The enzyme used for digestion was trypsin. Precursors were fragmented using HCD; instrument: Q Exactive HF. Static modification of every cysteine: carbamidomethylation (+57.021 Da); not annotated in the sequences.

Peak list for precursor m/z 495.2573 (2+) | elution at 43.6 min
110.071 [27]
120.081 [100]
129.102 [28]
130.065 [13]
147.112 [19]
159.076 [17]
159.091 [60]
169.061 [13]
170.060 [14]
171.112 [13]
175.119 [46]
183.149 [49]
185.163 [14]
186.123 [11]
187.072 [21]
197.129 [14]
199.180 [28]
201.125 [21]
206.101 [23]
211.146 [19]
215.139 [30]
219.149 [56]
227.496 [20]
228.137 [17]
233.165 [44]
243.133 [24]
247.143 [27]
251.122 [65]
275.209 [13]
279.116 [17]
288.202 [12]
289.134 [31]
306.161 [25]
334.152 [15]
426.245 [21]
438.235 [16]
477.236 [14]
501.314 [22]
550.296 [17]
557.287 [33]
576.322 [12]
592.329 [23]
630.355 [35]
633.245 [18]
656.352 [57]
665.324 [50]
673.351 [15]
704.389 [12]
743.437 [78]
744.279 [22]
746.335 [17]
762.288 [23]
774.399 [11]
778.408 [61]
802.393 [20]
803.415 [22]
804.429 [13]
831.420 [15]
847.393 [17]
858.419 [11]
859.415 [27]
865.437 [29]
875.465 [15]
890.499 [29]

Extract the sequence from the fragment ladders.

The precursor, m/z 495.2573 with charge state 2+, has neutral mass 988.500 Da.

y ladder (C-terminus first), start = water + proton (19.018):
y1 175.119: +156.101 = R
y 426.245: +251.126 = a gap that this step does not resolve
y 557.287: +131.042 = M
y 656.352: +99.065 = V
y 803.415: +147.063 = F
The whole peptide (MH+) lies 186.09 above the last y ion, matching W

So far the sequence reads WFVM<251.126>R, with masses in place of the unread parts.

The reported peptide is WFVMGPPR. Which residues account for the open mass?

251.126 Da is GPP, whose residues add up to 251.127.
Its calculated mass is 988.495 Da, and the precursor gives 988.500.

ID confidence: 90%
Alternative assignments: NPLDDFLR (5%)
Fragment annotation for the leading candidate:
y1 +R	175.119
y4 +GPP	426.245
y5 +M	557.287
y6 +V	656.352
y7 +F	803.415
b2 +WF	334.152
a2	306.161
imm. F	120.081
imm. W	159.091